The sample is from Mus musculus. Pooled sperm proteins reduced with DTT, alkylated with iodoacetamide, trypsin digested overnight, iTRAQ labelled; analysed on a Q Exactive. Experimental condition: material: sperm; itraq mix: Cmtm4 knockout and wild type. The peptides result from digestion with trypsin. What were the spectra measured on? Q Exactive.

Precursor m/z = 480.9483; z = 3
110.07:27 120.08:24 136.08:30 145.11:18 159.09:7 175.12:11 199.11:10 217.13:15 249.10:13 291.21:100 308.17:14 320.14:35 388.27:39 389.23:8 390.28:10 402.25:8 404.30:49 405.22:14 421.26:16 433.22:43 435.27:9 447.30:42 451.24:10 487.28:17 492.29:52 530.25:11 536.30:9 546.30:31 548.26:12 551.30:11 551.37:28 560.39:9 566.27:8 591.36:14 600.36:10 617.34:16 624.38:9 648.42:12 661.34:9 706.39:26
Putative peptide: [iTRAQ4plex]-YLAVDSPFLK[iTRAQ4plex] [99%]
Chemical formula: C64[13C]6H109N13[15N]2O17; Share of listed intensity explained: 46%; Backbone bonds with an ion: 9 of 9; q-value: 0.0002; Protein match: Carnitine O-palmitoyltransferase 1, liver isoform (Cpt1a, P97742); Organism: Mus musculus; Measured neutral mass: 1439.823 Da
Interpreted peaks:
120.08	imm. F
136.08	imm. Y
145.11	whole tag
291.21	y1+
308.17	b1+
404.30	y2+
421.26	b2+
492.29	b3+
551.37	y3+
591.36	b4+
648.42	y4+
706.39	b5+